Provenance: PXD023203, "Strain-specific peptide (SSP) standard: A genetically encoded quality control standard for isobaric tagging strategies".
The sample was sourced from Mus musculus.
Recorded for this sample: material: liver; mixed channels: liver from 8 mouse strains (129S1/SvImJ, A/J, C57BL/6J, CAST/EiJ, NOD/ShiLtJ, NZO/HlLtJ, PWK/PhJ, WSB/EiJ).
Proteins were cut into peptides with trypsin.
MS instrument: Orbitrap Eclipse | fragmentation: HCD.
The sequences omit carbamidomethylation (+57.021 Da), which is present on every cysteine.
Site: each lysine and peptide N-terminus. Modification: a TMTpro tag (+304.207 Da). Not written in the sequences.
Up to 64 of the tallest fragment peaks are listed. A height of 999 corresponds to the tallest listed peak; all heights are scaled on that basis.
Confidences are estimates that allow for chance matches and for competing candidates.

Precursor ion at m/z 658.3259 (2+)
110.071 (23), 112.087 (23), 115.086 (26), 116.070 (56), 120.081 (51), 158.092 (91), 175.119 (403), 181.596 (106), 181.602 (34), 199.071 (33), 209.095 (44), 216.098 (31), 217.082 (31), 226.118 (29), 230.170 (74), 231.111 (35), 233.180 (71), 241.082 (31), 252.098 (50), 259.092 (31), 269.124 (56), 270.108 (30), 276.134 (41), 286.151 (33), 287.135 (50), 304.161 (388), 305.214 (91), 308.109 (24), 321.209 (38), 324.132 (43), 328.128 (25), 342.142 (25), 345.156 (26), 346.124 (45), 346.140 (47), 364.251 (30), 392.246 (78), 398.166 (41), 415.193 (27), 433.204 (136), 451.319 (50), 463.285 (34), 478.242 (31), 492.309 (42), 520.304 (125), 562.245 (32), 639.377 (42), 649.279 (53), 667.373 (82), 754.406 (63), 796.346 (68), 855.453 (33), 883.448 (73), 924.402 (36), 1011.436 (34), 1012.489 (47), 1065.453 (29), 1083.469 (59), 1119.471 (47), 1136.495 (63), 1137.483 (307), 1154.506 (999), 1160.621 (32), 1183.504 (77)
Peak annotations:
| m/z | ion |
|---|---|
| 175.12 | y1 +R |
| 304.16 | y2 +E |
| 433.20 | y3 +E |
| 562.25 | y4 +E |
| 649.28 | y5 +S |
| 796.35 | y6 +F |
| 924.40 | y7 +Q |
| 392.25 | b1 +S |
| 520.30 | b2 +Q |
| 667.37 | b3 +F |
| 754.41 | b4 +S |
| 883.45 | b5 +E |
| 1012.49 | b6 +E |
| 158.09 | y1-NH3 |
| 286.15 | y2-H2O |
| 287.14 | y2-NH3 |
| 415.19 | y3-H2O |
| 364.25 | a1 |
| 492.31 | a2 |
| 639.38 | a3 |
| 855.45 | a5 |
| 346.12 | internal-SEE |
| 112.09 | Imm-R-NH3 |
| 120.08 | Imm-F |
| 305.21 | cleaved tag |
Peptide candidates: {"SQFSEEER": "99%"}
Elemental formula: C49[13C]7H87N13[15N]2O21
Monoisotopic mass: 1314.6376 Da
Intensity explained: 43%
From protein: N-fatty-acyl-amino acid synthase/hydrolase PM20D1 (Pm20d1, Q8C165)
Protein positions: 41-48
Termini: one end was not made by the enzyme